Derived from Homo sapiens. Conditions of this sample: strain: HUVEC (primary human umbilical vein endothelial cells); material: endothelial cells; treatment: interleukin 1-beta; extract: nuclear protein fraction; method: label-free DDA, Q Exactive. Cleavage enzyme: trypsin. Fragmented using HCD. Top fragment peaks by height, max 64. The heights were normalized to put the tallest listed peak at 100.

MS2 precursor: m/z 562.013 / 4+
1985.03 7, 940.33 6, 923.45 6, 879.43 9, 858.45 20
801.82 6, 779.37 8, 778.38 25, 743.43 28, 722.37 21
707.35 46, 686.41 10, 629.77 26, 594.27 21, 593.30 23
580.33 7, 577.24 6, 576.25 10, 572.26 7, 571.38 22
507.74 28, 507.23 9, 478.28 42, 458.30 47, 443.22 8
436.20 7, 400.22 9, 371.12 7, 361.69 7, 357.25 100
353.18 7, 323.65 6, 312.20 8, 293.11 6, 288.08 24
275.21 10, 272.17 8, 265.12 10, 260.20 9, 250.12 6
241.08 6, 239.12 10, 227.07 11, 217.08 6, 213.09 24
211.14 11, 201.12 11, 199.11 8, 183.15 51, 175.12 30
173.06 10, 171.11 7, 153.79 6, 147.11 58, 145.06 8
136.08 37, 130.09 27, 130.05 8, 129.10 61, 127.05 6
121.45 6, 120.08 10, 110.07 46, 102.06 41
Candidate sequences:
* KRDHANYEEDEN(deam)GDITPIK | 99%
Formula: C94H145N27O37
Monoisotopic mass: 2244.0295 Da
Backbone bonds with an ion: 14 of 18
Precursor neutral mass: 2244.023 Da
Ions assigned: 147.11 (y1), 260.20 (y2), 357.25 (y3), 458.30 (y4), 571.38 (y5), 686.41 (y6), 743.43 (y7), 858.45 (y8), 400.22 (b3), 722.37 (b6), 361.69 (b6^2+), 443.22 (b7^2+), 507.74 (b8^2+), 572.26 (b9^2+), 629.77 (b10^2+), 129.10 (y1-18), 130.09 (y1-17), 353.18 (b6-17^2+), 145.06 (internal-N(deam)G-28), 171.11 (internal-TP-28), 173.06 (internal-N(deam)G), 183.15 (internal-PI-28), 199.11 (internal-TP), 211.14 (internal-PI), 265.12 (internal-YE-28), 288.08 (internal-N(deam)GD), 293.11 (internal-YE), 102.06 (immonium E), 110.07 (immonium H), 136.08 (immonium Y)